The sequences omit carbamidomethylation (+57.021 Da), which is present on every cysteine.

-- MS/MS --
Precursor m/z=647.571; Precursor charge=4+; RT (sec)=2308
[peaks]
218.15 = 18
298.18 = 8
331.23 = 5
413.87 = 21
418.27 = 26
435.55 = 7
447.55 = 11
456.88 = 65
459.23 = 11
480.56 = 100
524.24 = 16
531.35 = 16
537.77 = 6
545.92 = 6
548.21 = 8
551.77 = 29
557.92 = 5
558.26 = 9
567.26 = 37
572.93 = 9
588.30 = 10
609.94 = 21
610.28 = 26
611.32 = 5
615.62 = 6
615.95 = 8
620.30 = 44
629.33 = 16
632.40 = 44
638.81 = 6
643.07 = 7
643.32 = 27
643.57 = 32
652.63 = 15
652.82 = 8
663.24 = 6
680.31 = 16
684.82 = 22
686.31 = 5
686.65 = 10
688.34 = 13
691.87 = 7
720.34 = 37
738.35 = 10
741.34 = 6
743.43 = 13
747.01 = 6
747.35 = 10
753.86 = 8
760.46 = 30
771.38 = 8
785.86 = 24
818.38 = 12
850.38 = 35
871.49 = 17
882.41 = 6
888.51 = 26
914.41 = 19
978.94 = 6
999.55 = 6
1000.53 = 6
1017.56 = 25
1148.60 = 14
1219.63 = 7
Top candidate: unknown
Measured neutral mass: 2586.255 Da

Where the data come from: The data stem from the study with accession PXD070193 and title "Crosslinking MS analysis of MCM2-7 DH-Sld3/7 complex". Sampled organism(s): Saccharomyces cerevisiae. The sample: run type: fraction series; material: purified MCM2-7 double hexamer-Sld3/Sld7 protein complex; treatment: BS3 crosslinking; dose: 5 mM BS3; extract: tryptic peptides, size exclusion enriched crosslinked peptides; fraction: SEC fraction 10. The protein sample was treated with trypsin for digestion. MS used: Orbitrap Fusion Lumos.